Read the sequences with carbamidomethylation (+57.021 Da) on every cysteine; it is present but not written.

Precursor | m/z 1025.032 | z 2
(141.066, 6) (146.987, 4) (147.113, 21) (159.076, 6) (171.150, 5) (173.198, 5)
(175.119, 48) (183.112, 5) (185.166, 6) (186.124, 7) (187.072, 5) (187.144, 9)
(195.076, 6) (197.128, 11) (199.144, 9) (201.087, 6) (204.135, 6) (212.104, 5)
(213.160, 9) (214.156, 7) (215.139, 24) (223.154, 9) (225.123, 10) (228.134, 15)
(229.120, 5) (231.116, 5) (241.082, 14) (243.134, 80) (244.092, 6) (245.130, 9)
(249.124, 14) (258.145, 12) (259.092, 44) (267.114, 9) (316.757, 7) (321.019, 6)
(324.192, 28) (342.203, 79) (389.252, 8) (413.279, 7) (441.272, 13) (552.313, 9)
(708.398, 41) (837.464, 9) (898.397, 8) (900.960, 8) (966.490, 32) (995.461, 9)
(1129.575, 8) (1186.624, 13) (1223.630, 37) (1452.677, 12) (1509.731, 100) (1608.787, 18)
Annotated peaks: 175.119 y1; 389.252 y3; 552.313 y4; 708.398 y6; 966.490 y8; 1223.630 y11; 1509.731 y15; 1608.787 y16; 243.134 b2; 342.203 b3; 441.272 b4; 225.123 b2-H2O; 324.192 b3-H2O; 215.139 a2; 413.279 a4; 141.066 internal-SA-H2O; 159.076 internal-SA; 171.150 internal-VV-CO; 185.166 internal-LV-CO; 187.072 internal-EG; 199.144 internal-VV; 213.160 internal-LV; 229.120 internal-VE; 241.082 internal-EE-H2O; 258.145 internal-SAV; 259.092 internal-EE
Candidate sequences:
* ELVVVGGGDSAVEEGVYLTR - 0.99
Chemical formula: C89H145N23O32
Observed mass: 2048.049 Da
Order not shown by the fragments: E1-L2, G6-D9, S10-V12, G15-V16, L18-T19

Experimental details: Experimental condition: organism: Bacillus sp. The protease here was trypsin.